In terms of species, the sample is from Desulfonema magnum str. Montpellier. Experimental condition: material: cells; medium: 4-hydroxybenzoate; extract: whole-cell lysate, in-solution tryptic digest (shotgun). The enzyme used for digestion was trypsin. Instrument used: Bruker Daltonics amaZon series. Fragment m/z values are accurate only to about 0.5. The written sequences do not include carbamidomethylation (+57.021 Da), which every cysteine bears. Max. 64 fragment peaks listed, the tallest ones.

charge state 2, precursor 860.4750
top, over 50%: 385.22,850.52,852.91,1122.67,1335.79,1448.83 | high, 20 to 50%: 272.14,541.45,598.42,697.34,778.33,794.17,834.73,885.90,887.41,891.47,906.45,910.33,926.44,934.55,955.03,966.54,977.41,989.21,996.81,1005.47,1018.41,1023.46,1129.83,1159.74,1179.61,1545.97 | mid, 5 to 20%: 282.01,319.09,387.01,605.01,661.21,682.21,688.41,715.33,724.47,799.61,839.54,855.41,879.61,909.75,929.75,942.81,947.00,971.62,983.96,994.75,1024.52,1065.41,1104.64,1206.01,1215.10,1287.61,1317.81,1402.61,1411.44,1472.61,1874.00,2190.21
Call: GSGFEFVDAIVGGVIPR
Conf.: 0.99
Mods: none
Formula: C79H122N20O23
Calculated monoisotopic mass: 1718.8992 Da
Bonds covered: 9 of 16
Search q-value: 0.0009
Ion assignments: 272.14: y2 | 385.22: y3 | 541.45: y5 | 598.42: y6 | 697.34: y7 | 996.81: y10 | 724.47: b7 | 839.54: b8 | 910.33: b9 | 1023.46: b10 | 1122.67: b11 | 1179.61: b12 | 1335.79: b14 | 1448.83: b15 | 1545.97: b16 | 1005.47: b10-H2O | 1104.64: b11-H2O | 1317.81: b14-H2O | 1024.52: b10 isotope